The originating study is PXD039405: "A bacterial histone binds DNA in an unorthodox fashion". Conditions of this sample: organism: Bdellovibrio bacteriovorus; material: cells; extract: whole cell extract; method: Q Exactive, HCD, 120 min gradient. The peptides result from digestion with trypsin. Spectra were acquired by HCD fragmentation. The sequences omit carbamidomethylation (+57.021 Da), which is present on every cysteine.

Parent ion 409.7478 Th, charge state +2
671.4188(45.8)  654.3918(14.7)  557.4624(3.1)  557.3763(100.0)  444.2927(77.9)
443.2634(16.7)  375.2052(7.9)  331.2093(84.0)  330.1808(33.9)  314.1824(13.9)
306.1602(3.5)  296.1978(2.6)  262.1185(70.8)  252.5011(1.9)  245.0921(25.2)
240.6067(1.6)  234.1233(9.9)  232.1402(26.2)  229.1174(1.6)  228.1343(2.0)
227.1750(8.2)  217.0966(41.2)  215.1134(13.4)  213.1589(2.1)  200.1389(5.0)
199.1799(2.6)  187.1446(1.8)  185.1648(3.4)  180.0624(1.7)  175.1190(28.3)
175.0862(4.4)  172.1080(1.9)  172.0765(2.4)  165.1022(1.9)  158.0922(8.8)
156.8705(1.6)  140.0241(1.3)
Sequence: FNLLVGR
Assignment confidence: confident, 99%
Alternatives: none
PTMs: none; Chemical formula: C38H63N11O9; Theoretical neutral mass: 817.4810 Da; Error: +0.0 ppm; Share of listed intensity explained: 82%; Cleavages seen: 6 of 6; Observed mass: 817.481 Da; Residues the ladder does not order: none
Peak labels: y5 557.38, y3 331.21, y4 444.29, b2 262.12, y6 671.42, y1 175.12, y2 232.14, b2-17 245.09, y6-17 654.39, y3-17 314.18, y2-17 215.11, a2 234.12, y1-17 158.09, int LL 227.18, b3 375.21, int NL-28 200.14, int LV-28 185.16, int LL-28 199.18, int LV 213.16, int NL 228.13